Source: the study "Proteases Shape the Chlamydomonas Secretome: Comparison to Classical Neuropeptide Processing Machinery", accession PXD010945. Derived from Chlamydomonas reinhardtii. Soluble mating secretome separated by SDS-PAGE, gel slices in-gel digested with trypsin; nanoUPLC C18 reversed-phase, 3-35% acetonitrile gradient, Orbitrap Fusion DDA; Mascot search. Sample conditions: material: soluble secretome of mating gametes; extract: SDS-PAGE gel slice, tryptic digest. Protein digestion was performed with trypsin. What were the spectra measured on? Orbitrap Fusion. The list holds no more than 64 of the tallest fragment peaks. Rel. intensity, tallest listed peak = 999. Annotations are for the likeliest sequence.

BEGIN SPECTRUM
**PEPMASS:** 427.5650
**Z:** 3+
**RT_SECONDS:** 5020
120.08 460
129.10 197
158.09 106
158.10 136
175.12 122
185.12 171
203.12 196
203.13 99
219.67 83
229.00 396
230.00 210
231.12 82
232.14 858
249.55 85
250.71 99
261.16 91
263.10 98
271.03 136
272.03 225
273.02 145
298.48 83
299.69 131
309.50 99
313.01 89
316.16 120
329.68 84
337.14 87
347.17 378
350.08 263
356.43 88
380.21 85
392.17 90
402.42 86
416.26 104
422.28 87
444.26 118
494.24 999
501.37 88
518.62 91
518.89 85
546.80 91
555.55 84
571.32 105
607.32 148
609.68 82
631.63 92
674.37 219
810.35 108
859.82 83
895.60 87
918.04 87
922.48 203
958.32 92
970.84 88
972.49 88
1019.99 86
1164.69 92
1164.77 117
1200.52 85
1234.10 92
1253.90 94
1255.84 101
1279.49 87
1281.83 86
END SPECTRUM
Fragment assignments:
ion	m/z
y1 +R	175.12
y2 +G	232.14
y3 +D	347.17
y4 +F	494.24
y5 +I	607.32
y8 +PAF	922.48
b2 +MV	231.12
b6	674.37
y1-NH3	158.09
a2	203.12
int PAF	316.16
int KPAF	444.26
imm F	120.08
Possible peptides: {"MVKPAFIFDGR": "confident, 99%"}
Monoisotopic mass: 1279.6747 Da; Mass error: -1.2 ppm; Intensity explained: 41%; Cleavages seen: 7 of 10